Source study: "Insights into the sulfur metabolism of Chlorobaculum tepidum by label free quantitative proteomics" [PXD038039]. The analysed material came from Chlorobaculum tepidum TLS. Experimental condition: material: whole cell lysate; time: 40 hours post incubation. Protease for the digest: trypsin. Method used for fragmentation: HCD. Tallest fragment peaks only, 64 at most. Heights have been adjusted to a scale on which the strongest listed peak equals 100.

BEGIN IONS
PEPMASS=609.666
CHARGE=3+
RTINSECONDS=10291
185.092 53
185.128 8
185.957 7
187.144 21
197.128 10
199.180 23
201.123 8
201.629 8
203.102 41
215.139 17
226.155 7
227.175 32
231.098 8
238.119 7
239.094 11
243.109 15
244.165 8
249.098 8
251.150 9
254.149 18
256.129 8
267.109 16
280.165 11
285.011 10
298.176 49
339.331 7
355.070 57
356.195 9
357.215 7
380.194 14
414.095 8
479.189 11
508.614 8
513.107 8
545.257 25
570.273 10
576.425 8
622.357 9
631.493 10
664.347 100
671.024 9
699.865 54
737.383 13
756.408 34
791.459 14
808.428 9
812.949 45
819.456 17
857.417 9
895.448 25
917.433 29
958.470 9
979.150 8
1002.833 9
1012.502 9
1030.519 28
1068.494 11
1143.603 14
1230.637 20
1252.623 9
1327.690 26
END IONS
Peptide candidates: unassigned
Measured neutral mass: 1825.976 Da